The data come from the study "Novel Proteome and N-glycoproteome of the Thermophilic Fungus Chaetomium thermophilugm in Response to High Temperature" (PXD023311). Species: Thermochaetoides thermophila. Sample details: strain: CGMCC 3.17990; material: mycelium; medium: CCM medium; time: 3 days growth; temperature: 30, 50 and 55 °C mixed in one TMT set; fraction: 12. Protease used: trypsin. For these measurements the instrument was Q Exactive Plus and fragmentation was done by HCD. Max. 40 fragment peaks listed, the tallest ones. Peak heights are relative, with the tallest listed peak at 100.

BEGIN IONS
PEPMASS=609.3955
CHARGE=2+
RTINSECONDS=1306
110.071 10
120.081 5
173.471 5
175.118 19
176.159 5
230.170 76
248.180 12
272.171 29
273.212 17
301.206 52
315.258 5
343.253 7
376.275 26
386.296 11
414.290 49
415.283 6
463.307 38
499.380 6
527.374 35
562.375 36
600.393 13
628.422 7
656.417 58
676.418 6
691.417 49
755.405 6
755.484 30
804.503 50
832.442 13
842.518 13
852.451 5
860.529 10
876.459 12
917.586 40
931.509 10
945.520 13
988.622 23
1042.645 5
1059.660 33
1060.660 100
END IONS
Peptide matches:
- (+229.16)-ALLEVSK(+229.16) [near certain, 99%]
Modified residues: a TMT 6/10/11-plex tag on the N-terminus and a TMT 6/10/11-plex tag on K7
Elemental formula: C50[13C]8H102N10[15N]2O15
Calculated mass: 1216.7797 Da
Error: -2.6 ppm
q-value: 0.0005
Protein: Cns1/TTC4 wheel domain-containing protein (CTHT_0038690, G0S8N2)
Species: Chaetomium thermophilum
Residues whose order the peaks leave open: none
Assignments: whole tag (230.170), a1 (273.212), b1 (301.206), y1 (376.275), a2 (386.296), b2 (414.290), y2 (463.307), a3 (499.380), b3 (527.374), y3 (562.375), p-H2O++ (600.393), a4 (628.422), b4 (656.417), y4 (691.417), b5 (755.484), y5 (804.503), b6 (842.518), y6 (917.586)